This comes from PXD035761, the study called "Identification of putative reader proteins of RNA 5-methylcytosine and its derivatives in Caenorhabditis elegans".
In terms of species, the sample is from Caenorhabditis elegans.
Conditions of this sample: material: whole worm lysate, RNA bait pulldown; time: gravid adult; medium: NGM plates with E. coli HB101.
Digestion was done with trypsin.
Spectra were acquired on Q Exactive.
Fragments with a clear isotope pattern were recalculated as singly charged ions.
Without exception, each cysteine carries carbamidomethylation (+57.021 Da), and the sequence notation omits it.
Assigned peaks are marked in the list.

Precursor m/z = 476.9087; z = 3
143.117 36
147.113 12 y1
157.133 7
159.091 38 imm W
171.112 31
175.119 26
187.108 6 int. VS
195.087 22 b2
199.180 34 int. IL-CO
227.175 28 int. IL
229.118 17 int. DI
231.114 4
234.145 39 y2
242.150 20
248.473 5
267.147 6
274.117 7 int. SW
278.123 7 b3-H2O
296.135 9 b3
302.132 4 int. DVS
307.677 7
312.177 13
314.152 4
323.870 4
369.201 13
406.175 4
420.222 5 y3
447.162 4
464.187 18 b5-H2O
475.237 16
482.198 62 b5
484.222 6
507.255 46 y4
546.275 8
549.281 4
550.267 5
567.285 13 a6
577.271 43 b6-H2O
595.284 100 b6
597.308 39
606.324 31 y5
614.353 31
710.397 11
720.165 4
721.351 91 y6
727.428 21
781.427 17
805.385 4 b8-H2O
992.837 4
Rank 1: GHTADILDVSWSK (99%)
Modified residues: none | Theoretical neutral mass: 1427.7045 Da | Precursor error: -0.2 ppm | Share of listed intensity explained: 65% | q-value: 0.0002 | Protein: WD repeat-containing protein 44 (sym-4, G5EEV4) | Stretches of unproven order: G1-H2, A4-D5